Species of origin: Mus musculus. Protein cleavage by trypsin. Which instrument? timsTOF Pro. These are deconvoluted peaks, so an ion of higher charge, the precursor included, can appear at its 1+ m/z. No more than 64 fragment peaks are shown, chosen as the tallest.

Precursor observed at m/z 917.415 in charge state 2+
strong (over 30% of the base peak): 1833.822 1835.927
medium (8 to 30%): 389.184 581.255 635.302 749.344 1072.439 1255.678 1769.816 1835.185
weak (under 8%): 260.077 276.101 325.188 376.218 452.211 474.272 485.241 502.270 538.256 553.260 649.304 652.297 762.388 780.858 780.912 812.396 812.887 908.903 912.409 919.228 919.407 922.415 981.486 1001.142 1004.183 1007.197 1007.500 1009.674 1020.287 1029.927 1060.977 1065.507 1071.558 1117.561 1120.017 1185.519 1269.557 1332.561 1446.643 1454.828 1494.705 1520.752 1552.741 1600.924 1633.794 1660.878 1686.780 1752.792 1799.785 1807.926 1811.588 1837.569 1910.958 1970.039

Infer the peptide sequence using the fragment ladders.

The precursor at m/z 917.415 with charge 2+ has a neutral mass of 1832.815 Da.

Here is the y series, read from the C-terminus and starting from water plus a proton (19.018):
y? 538.256: +519.238 = a gap that this step does not resolve
y? 635.302: +97.046 = P
y? 749.344: +114.042 = N
y? 912.409: +163.065 = Y
y? 1072.439: +160.030 = C(+57.02)
y? 1185.519: +113.080 = L/I
y? 1332.561: +147.042 = M(+15.99)
y? 1686.780: +354.219 = a gap that this step does not resolve
Delta (MH+ - last y): 147.04 = M(+15.99)

b series (read from the N-terminus; start 1.007, a proton):
b2 276.101: +275.094 = possibly M(+15.99) + Q (order not shown)
b3 389.184: +113.083 = L/I
b4 502.270: +113.086 = L/I
b5 649.304: +147.034 = M(+15.99)
b6 762.388: +113.084 = L/I
b7 922.415: +160.027 = C(+57.02)

Given the precursor mass, the b ion at 276.101 and the y ion at 1686.780 break bonds that are 128.05 apart: Q

Combined: M(ox)QLLM(ox)LC(cam)YNP<519.238>. These steps give only the mass of each gap. Any L could be I.

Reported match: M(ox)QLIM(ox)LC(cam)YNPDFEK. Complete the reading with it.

519.238 = DFEK (calculated 519.233)
Its calculated mass is 1832.815 Da, and the precursor gives 1832.815.

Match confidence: 0.99
Fragment matches:
276.101	b2
325.188	b3-CH4SO
389.184	b3
474.272	a4
485.241	b4-NH3
502.270	b4
538.256	y4
635.302	y5
649.304	b5
749.344	y6
762.388	b6
908.903	parent-NH3++
912.409	y7
922.415	b7
1072.439	y8
1185.519	y9
1332.561	y10
1686.780	y13
1833.822	parent